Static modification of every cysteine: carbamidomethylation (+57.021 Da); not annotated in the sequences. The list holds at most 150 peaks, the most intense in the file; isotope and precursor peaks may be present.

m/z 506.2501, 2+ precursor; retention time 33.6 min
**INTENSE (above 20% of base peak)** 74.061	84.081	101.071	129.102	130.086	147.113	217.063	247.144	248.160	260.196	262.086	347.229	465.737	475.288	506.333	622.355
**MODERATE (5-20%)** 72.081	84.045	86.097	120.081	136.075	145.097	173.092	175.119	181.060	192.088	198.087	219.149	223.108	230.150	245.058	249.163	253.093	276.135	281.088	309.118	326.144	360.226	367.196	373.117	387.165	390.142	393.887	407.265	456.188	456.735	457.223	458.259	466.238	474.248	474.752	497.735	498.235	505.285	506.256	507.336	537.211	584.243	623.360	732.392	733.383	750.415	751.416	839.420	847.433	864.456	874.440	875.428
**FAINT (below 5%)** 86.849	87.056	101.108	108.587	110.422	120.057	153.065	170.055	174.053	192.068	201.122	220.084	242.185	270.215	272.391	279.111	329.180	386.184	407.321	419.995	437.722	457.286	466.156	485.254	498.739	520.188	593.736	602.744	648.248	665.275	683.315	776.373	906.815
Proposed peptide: M[Oxidation]NQFQVTK
Confidence: confident
Could also be: none close
Theoretical neutral mass: 1010.4855 Da
Matched intensity: 55%
Backbone bonds with an ion: 7 of 7
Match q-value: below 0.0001
Order not fixed by the main ion series: none
Marked peaks: 147.113 = y1 +K, 248.160 = y2 +T, 347.229 = y3 +V, 475.288 = y4 +Q, 622.355 = y5 +F, 750.415 = y6 +Q, 864.456 = y7 +N, 262.086 = b2 +M[Oxidation]N, 390.142 = b3 +Q, 537.211 = b4 +F, 665.275 = b5 +Q, 129.102 = y1-H2O, 130.086 = y1-NH3, 230.150 = y2-H2O, 458.259 = y4-NH3, 733.383 = y6-NH3, 367.196 = y6-NH3^2, 847.433 = y7-NH3, 198.087 = b2-CH4SO, 245.058 = b2-NH3, 326.144 = b3-CH4SO, 373.117 = b3-NH3, 520.188 = b4-NH3, 648.248 = b5-NH3, 474.248 = p-CH4SO^2, 497.735 = p-NH3^2, 201.122 = int. VT, 276.135 = int. QF, 329.180 = int. QVT, 72.081 = imm(V), 74.061 = imm(T), 84.045 = imm(Q-NH3), 84.081 = imm(K-NH3), 87.056 = imm(N), 101.071 = imm(Q), 101.108 = imm(K), 120.081 = imm(F), 249.163 = y2+i, 474.752 = p-CH4SO^2+i, 498.235 = p-NH3^2+i, 498.739 = p-NH3^2+2i, 623.360 = y5+i, 751.416 = y6+i

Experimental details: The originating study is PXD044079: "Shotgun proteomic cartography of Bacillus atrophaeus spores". Sample: Bacillus atrophaeus ATCC 9372. Sample details: strain: ATCC 9372; material: spores; extract: SDS-PAGE single band, trypsin digest. Digested with trypsin. Recorded on Q Exactive HF.